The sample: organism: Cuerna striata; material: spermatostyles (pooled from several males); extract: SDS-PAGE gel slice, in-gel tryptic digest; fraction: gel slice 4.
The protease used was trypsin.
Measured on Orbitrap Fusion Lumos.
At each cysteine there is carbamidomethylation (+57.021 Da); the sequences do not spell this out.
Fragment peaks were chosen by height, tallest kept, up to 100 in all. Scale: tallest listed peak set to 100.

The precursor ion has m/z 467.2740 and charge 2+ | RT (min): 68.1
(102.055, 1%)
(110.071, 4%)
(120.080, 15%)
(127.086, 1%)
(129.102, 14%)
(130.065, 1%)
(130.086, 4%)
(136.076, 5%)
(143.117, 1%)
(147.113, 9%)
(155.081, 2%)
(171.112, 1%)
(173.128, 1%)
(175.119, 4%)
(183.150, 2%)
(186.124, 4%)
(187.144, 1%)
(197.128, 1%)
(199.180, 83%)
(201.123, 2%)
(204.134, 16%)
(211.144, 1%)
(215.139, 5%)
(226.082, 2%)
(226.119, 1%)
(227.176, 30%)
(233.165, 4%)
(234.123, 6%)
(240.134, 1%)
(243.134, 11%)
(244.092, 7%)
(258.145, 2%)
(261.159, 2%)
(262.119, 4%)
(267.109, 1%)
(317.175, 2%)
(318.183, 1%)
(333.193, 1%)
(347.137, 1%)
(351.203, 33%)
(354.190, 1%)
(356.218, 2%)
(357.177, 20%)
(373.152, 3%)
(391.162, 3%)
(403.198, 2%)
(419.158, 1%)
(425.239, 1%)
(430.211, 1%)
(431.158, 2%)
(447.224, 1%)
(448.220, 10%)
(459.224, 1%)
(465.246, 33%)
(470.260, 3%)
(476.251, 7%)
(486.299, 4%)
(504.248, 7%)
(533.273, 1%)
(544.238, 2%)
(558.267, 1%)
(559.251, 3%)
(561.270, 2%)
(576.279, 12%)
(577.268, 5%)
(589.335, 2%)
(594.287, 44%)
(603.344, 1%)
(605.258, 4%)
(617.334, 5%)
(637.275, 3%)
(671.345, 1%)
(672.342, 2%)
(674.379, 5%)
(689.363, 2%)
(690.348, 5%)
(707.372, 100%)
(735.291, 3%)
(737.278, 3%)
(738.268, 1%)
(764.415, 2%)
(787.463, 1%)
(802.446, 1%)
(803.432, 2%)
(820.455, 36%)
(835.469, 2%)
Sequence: ILIENFGK, probability 65% or ILLENFGK, probability 35%
Leucine and isoleucine cannot be told apart here.
Measured neutral mass: 932.533 Da
Peak assignments (top candidate): 707.37 = y6; 199.18 = a2; 594.29 = y5; 820.46 = y7; 351.20 = y3; 465.25 = y4; 227.18 = b2; 357.18 = int(IEN); 204.13 = y2; 120.08 = immonium F; 129.10 = y1-18; 576.28 = y5-18; 243.13 = int(IE); 448.22 = y4-17; 147.11 = y1; 504.25 = int(IENF); 244.09 = int(EN); 234.12 = int(NF-28); 215.14 = int(IE-28); 690.35 = y6-17; 262.12 = int(NF); 186.12 = y2-18; 130.09 = y1-17; 391.16 = int(ENF); 373.15 = int(ENF-18); 470.26 = int(LIEN); 689.36 = y6-18; 803.43 = y7-17; 226.08 = int(EN-18); 356.22 = int(LIE); 333.19 = y3-18; 802.45 = y7-18; 354.19 = y6(2+); 102.06 = immonium E